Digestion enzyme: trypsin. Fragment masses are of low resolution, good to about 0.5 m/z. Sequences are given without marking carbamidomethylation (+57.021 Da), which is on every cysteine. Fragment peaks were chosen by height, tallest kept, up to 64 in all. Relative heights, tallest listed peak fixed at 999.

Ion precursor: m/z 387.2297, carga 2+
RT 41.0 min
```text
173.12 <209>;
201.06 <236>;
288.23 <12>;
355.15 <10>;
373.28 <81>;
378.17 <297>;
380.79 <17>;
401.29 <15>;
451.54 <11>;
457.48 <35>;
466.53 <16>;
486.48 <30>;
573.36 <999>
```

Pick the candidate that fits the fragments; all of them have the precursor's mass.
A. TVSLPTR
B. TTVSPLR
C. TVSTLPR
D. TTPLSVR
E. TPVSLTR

A, peptide TVSLPTR.

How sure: very likely, 95%
Assigned peaks: 173.12 a2, 201.06 b2, 288.23 b3, 373.28 y3, 378.17 precursor-H2O^2+, 401.29 b4, 486.48 y4, 573.36 y5